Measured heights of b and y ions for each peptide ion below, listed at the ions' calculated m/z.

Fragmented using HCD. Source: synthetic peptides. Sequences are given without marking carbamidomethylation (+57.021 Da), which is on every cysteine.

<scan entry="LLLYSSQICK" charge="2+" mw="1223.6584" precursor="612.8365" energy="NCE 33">
<mz_values>147.113 227.175 307.143 340.259 420.228 548.286 635.318 722.350 805.445 885.413 998.498 1111.582</mz_values>
<intensity_values>25 100 35 12 15 4 15 66 4 85 73 6</intensity_values>
<label>"y1" "b2" "y2" "b3" "y3" "y4" "y5" "y6" "b7" "y7" "y8" "y9"</label>
</scan>

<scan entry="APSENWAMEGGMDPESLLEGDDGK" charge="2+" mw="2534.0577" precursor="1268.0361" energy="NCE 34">
<mz_values>147.113 204.134 319.161 385.172 434.188 491.210 499.215 620.252 733.336 846.420 933.452 1159.548 1519.658</mz_values>
<intensity_values>18 34 24 17 17 73 18 55 63 20 19 100 18</intensity_values>
<label>"y1" "y2" "y3" "b4" "y4" "y5" "b5" "y6" "y7" "y8" "y9" "y11" "y15"</label>
</scan>

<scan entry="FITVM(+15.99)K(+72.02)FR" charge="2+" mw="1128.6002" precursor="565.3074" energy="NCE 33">
<mz_values>175.119 261.160 322.187 335.173 362.207 384.707 435.231 491.773 522.303 669.339 768.407 869.455 982.539</mz_values>
<intensity_values>33 27 10 3 9 4 2 1 16 44 24 100 7</intensity_values>
<label>"y1" "b2" "y2" "y4++" "b3" "y5++" "y6++" "y7++" "y3" "y4" "y5" "y6" "y7"</label>
</scan>

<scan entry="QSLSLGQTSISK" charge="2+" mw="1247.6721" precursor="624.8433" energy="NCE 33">
<mz_values>147.113 216.098 234.145 329.182 347.229 416.214 417.240 434.261 529.298 714.378</mz_values>
<intensity_values>100 18 20 21 11 35 13 15 18 10</intensity_values>
<label>"y1" "b2" "y2" "b3" "y3" "b4" "y8++" "y4" "b5" "b7"</label>
</scan>

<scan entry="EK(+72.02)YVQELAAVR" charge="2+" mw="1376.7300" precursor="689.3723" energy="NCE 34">
<mz_values>175.119 274.187 330.166 345.224 416.262 425.203 443.261 493.229 529.346 592.298 624.851 658.388 720.356 786.447 849.399 885.515 1048.579 1104.557 1248.695</mz_values>
<intensity_values>19 5 33 11 18 2 1 15 23 1 1 35 1 86 1 64 100 1 1</intensity_values>
<label>"y1" "y2" "b2" "y3" "y4" "b6++" "y8++" "b3" "y5" "b4" "y10++" "y6" "b5" "y7" "b6" "y8" "y9" "b9" "y10"</label>
</scan>

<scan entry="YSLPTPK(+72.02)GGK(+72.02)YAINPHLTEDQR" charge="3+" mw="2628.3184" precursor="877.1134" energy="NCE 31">
<mz_values>175.119 251.103 303.178 364.187 418.204 449.723 461.239 487.253 498.249 555.270 562.287 647.331 648.295 728.863 760.903 761.379 857.431 866.451 885.942 898.438 973.499 986.000 995.490 1034.526 1106.568 1109.533 1133.577 1190.119 1222.617 1293.655 1456.718 1770.877</mz_values>
<intensity_values>34 34 100 6 10 13 1 15 48 18 16 11 26 3 4 23 2 4 7 11 17 25 50 88 6 11 17 5 18 8 13 2</intensity_values>
<label>"y1" "b2" "y2" "b3" "y3" "y7++" "b4" "b9++" "y8++" "y9++" "b5" "y11++" "y5" "y12++" "b13++" "y6" "y14++" "b15++" "y15++" "y7" "b9" "y16++" "y8" "y17++" "b19++" "y9" "y19++" "y20++" "y10" "y11" "y12" "y15"</label>
</scan>